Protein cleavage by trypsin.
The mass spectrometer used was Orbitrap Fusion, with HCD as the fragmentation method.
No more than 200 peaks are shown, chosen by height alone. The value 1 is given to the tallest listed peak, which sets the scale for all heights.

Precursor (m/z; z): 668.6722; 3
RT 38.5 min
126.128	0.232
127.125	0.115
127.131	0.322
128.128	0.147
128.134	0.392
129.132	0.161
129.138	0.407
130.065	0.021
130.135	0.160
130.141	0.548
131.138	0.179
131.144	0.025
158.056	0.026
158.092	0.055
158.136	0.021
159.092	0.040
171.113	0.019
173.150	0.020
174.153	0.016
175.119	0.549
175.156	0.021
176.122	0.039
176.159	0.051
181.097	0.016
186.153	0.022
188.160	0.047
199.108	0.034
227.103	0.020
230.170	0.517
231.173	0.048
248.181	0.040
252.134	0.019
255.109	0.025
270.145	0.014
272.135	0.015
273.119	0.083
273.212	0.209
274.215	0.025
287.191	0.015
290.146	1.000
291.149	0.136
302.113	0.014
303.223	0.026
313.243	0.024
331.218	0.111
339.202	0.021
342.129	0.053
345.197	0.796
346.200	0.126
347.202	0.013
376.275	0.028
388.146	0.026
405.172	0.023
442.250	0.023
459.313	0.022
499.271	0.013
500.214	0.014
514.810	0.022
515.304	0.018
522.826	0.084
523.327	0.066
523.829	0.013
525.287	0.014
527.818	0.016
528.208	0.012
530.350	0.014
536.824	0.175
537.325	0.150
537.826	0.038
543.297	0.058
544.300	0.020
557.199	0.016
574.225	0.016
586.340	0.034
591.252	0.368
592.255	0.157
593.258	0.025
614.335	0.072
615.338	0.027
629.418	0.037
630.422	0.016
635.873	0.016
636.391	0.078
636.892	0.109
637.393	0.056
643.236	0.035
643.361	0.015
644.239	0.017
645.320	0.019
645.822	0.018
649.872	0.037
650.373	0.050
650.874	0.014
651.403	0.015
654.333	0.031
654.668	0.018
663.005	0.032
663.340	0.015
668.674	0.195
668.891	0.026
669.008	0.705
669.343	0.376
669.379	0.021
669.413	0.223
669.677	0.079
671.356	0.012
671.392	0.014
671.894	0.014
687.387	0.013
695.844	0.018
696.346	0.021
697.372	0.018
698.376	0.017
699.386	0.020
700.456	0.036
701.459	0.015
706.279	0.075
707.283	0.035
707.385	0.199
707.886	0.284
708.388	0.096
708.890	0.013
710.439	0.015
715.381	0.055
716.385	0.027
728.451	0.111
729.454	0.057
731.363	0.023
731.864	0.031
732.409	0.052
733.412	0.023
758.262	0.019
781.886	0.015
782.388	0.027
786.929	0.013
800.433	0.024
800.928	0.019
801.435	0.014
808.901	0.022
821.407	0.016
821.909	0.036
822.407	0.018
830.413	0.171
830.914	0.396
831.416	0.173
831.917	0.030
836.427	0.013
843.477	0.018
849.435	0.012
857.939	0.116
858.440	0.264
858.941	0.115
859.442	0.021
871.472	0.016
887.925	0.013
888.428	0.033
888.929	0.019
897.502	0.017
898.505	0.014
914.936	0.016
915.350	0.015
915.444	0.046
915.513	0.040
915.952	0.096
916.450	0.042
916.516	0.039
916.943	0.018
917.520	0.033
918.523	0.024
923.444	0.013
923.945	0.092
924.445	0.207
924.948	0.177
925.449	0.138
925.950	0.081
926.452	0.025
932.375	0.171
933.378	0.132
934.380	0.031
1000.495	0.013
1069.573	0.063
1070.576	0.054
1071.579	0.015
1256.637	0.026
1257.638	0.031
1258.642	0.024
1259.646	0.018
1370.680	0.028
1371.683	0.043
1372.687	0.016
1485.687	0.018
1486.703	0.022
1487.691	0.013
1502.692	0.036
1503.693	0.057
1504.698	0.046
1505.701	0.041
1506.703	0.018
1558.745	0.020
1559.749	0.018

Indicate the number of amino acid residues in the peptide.
Residue count: 13.

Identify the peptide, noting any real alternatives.
[+229.1629]-DPTATK[+229.1629]PEDWDDR
Estimated confidence: very high, 99%
Next best: none

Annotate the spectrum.
- y1, 175.119
- y2, 290.146
- y3, 405.172
- y4, 591.252
- y5, 706.279
- y7, 932.375
- y8++, 645.320
- y9++, 695.844
- y10++, 731.363
- y11++, 781.886
- y12++, 830.413
- b1, 345.197
- b2, 442.250
- b3, 543.297
- b4, 614.335
- b5, 715.381
- b6++, 536.824
- b8++, 649.872
- b9++, 707.385
- b11++, 857.939
- b12++, 915.444
- y1-NH3, 158.092
- y2-H2O, 272.135
- y2-NH3, 273.119
- y3-NH3, 388.146
- y4-NH3, 574.225
- y7-NH3, 915.350
- y12-H2O++, 821.407
- b3-H2O, 525.287
- b5-H2O, 697.372
- b6-H2O++, 527.818
- a3, 515.304
- a4, 586.340
- a5, 687.387
- prec-NH3+++, 663.005
- prec+++, 668.674
- internal-PT-CO, 171.113
- internal-PT-H2O, 181.097
- internal-PT, 199.108
- internal-PE, 227.103
- internal-PTA-H2O, 252.134
- internal-PTA, 270.145
- internal-DW, 302.113
- internal-PED, 342.129
- internal-TK[+229.1629], 459.313
- internal-PEDW, 528.208
- internal-ATK[+229.1629], 530.350
- internal-PEDWD, 643.236
- internal-K[+229.1629]PED, 699.386
- internal-PTATK[+229.1629], 728.451
- internal-PEDWDD, 758.262
- imm W, 159.092
- cleaved tag, 230.170
- reporter, 126.128
- reporter, 127.125
- reporter, 127.131
- reporter, 128.128
- reporter, 128.134
- reporter, 129.132
- reporter, 129.138
- reporter, 130.135
- reporter, 130.141
- reporter, 131.138
- reporter, 131.144
- y1 isotope, 176.122
- cleaved tag isotope, 231.173
- y2 isotope, 291.149
- b1 isotope, 346.200
- b1 2nd isotope, 347.202
- b6++ isotope, 537.325
- b6++ 2nd isotope, 537.826
- b3 isotope, 544.300
- y4 isotope, 592.255
- y4 2nd isotope, 593.258
- b4 isotope, 615.338
- internal-PEDWD isotope, 644.239
- y8++ isotope, 645.822
- b8++ isotope, 650.373
- b8++ 2nd isotope, 650.874
- prec-NH3+++ isotope, 663.340
- y9++ isotope, 696.346
- y5 isotope, 707.283
- b9++ isotope, 707.886
- b9++ 2nd isotope, 708.388
- b9++ 3rd isotope, 708.890
- b5 isotope, 716.385
- internal-PTATK[+229.1629] isotope, 729.454
- y10++ isotope, 731.864
- y11++ isotope, 782.388
- b12++ isotope, 915.952
- b12++ 2nd isotope, 916.450
- y7 isotope, 933.378
- y7 2nd isotope, 934.380